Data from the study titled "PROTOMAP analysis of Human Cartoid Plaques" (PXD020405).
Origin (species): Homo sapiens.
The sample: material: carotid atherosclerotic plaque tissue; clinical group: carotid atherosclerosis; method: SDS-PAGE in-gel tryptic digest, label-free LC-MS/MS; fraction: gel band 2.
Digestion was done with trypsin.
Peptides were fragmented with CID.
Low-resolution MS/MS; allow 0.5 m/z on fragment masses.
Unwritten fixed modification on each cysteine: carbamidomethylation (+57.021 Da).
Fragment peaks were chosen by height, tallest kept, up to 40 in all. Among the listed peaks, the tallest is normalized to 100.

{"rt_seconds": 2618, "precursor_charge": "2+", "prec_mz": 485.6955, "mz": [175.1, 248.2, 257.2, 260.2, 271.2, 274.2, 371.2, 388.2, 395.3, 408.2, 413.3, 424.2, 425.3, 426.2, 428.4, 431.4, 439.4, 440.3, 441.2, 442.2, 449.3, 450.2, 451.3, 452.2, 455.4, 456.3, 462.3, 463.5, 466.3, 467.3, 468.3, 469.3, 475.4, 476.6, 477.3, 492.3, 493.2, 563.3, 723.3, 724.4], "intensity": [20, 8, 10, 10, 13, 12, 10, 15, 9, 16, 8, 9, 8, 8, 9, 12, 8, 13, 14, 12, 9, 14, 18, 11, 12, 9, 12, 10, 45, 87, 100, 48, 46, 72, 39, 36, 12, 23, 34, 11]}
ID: CSCAPGYR (prob. 99%)
Modified residues: only the fixed ones | Formula: C38H59N13O13S2 | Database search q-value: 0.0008 | Protein: Latent-transforming growth factor beta-binding protein 4 (LTBP4, Q8N2S1) | Neutral mass: 969.376 Da
Peak assignments:
ion	m/z
y1	175.1
b2	248.2
y3	395.3
b3	408.2
prec-H2O++	476.6
y4	492.3
y4 isotope	493.2
y5	563.3
y6	723.3
y6 isotope	724.4